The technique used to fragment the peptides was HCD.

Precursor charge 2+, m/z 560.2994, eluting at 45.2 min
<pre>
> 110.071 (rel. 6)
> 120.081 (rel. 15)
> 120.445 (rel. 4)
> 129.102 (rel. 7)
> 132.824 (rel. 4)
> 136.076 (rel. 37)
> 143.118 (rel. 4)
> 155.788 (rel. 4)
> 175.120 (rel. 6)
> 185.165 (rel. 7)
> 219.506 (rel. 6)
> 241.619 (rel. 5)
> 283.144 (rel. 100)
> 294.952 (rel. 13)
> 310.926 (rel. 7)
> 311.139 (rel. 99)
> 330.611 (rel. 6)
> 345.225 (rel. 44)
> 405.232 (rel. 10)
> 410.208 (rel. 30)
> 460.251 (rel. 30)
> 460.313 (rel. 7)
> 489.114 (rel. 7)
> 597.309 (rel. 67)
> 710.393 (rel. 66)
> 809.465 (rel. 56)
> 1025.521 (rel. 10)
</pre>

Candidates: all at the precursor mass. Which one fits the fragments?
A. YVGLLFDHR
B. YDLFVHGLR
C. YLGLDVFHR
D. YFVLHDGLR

The answer is D, YFVLHDGLR. The matched b and y ions number 1 for A, 2 for B, 1 for C and 9 for D.

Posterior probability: 99%
Identified fragments: 175.120 [y1 +R]; 345.225 [y3 +GL]; 460.251 [y4 +D]; 597.309 [y5 +H]; 710.393 [y6 +L]; 809.465 [y7 +V]; 405.232 [y7(2+)]; 311.139 [b2 +YF]; 410.208 [b3 +V]; 283.144 [a2]; 110.071 [imm H]; 120.081 [imm F]; 136.076 [imm Y]